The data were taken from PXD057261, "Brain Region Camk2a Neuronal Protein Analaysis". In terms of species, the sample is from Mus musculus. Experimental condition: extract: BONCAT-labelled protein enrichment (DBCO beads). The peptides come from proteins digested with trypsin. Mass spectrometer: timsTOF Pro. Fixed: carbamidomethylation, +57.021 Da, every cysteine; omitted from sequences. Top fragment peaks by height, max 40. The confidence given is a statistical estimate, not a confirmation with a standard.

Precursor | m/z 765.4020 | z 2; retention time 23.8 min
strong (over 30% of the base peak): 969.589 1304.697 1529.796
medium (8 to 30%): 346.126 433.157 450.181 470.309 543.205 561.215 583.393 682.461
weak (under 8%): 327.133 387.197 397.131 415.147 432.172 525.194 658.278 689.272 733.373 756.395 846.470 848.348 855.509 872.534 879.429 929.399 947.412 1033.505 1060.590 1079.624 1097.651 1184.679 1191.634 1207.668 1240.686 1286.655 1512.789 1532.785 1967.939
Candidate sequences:
#1 TDESQPW[Trp->Kynurenin]VLPVVR, fairly high
Modified residues: oxidation to kynurenine on W7
Chemical formula: C68H108N18O22
Theoretical neutral mass: 1528.7886 Da
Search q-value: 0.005
Taxon: Mus musculus
Neutral mass: 1528.789 Da
Residues whose order the peaks leave open: T1-E3, P10-R13
Matched peaks: b3 = 346.126 | b4-H2O = 415.147 | b4 = 433.157 | y4 = 470.309 | b5-H2O = 543.205 | b5 = 561.215 | y5 = 583.393 | y6 = 682.461 | p-H2O^2 = 756.395 | b7 = 848.348 | y7-NH3 = 855.509 | y7 = 872.534 | b8-H2O = 929.399 | b8 = 947.412 | y8 = 969.589 | y9 = 1097.651 | y10 = 1184.679 | p = 1529.796